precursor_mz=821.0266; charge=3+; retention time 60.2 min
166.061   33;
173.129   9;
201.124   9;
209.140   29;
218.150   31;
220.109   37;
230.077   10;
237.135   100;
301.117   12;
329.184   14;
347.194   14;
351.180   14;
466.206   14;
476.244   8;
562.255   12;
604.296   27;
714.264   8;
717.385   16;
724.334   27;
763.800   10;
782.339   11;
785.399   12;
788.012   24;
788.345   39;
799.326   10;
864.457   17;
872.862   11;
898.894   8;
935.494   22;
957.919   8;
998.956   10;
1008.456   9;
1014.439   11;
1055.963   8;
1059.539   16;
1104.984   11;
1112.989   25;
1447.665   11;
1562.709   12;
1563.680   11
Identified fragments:
218.15: y2 +AK
347.19: y3 +E
476.24: y4 +E
604.30: y6 +GA
717.39: y7 +L
864.46: y8 +F
935.49: y9 +A
1447.67: y13
724.33: y13^2+
1562.71: y14 +D
898.89: y16^2+ +SF
1055.96: y19^2+ +DAQ
1112.99: y20^2+ +N
788.01: y21^3+ +H
237.14: b2 +VH
351.18: b3 +N
466.21: b4 +D
1014.44: b9
763.80: b13^2+
799.33: b14^2+ +A
872.86: b15^2+ +F
957.92: b17^2+ +LG
201.12: y2-17
329.18: y3-18
209.14: a2
230.08: ND internal
301.12: NDA internal
788.35: y21^3+ isotope
Peptide: VHNDAQSFDYD(-18.01)HDAFLGAEEAK
P(correct): 0.45
Alternatives: VHNDAQSFDYDHD(-18.01)AFLGAEEAK 0.45
From protein: Calumenin (CALU, O43852)

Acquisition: Origin (species): Homo sapiens. The sample: material: retinal pigment epithelium, organelle-enriched fraction; clinical group: no AMD (Minnesota Grading System stage 1). Digested with trypsin. The instrument used was Orbitrap Fusion Lumos.